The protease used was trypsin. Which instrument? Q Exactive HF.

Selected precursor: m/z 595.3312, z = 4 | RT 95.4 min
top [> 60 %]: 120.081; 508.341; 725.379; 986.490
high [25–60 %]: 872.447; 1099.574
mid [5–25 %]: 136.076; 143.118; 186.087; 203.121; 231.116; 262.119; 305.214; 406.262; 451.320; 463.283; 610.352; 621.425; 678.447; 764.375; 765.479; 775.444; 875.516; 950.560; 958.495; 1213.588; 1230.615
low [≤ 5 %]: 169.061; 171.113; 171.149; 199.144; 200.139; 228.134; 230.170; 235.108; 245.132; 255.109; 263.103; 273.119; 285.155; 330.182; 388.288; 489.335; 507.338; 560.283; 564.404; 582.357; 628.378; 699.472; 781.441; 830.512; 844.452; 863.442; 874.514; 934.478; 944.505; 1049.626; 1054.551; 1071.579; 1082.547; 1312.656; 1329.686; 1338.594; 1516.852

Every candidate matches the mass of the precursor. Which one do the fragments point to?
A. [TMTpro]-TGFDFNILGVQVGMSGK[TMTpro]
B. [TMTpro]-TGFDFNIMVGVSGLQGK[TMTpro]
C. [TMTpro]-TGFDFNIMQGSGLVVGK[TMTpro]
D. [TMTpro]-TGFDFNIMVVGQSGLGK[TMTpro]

[TMTpro]-TGFDFNIMVVGQSGLGK[TMTpro], listed as D. Matches among the b and y ions: 9 for A, 12 for B, 10 for C and 16 for D.

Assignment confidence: 99%
Peak annotations: 508.341 = y2; 725.379 = b4; 986.490 = b6; 120.081 = imm(F); 872.447 = b5; 1099.574 = b7; 451.320 = y1; 765.479 = y5; 678.447 = y4; 610.352 = b3; 621.425 = y3; 463.283 = b2; 1230.615 = b8; 262.119 = internal-FN; 950.560 = y7; 203.121 = internal-MV-CO; 1213.588 = b8-NH3; 231.116 = internal-MV; 186.087 = internal-GQ; 958.495 = a6; 143.118 = internal-GL-CO; 406.262 = b1; 305.214 = intact tag; 844.452 = a5; 1082.547 = b7-NH3; 285.155 = internal-VGQ; 330.182 = internal-MVV; 1071.579 = a7; 235.108 = internal-FD-CO; 171.149 = internal-VV-CO; 1312.656 = b9-NH3; 245.132 = internal-IM; 582.357 = a3; 200.139 = internal-NI-CO; 1049.626 = y8; 1329.686 = b9; 255.109 = internal-GQS-H2O; 199.144 = internal-VV; 228.134 = internal-NI; 263.103 = internal-FD; 273.119 = internal-GQS; 171.113 = internal-GL